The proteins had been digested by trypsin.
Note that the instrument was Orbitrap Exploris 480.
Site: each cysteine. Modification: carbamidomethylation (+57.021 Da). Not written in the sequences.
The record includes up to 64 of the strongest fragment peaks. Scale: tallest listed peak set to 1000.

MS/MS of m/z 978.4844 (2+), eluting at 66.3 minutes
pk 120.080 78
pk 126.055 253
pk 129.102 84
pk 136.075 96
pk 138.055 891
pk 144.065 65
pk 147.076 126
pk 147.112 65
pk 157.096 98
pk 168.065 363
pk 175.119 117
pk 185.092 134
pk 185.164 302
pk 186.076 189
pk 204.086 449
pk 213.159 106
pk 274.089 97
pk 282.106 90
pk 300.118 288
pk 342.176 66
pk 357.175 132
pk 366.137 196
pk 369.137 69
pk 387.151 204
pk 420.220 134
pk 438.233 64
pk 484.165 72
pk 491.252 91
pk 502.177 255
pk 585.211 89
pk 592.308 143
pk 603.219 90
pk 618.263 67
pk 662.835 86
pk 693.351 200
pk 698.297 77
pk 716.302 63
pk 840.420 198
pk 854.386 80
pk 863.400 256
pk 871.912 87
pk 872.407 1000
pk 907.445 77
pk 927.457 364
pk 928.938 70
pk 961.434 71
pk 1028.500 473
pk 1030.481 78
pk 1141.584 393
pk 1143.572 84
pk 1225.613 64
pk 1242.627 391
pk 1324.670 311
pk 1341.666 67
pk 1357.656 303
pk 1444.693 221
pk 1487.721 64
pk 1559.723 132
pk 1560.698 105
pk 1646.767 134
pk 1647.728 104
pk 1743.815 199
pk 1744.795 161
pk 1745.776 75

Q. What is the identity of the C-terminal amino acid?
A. Arginine (R)

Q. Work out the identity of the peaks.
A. 120.080: imm F, 157.096: PS-CO internal, 175.119: y1, 185.092: PS internal, 185.164: a2, 213.159: b2, 282.106: PSD-H2O internal, 300.118: PSD internal, 387.151: PSDS internal, 420.220: y4, 491.252: y5, 502.177: PSDSN[+0.9840] internal, 592.308: y6, 693.351: y7, 840.420: y8, 863.400: y17-H2O++, 872.407: y17++, 927.457: y9, 928.938: y18++, 1028.500: y10, 1141.584: y11, 1225.613: y12-NH3, 1242.627: y12, 1357.656: y13, 1444.693: y14, 1559.723: y15, 1646.767: y16, 1743.815: y17

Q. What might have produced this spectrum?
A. VLPSDSN[+0.9840]TLTSFTTASASR, secure, 99%

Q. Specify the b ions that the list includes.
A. b2.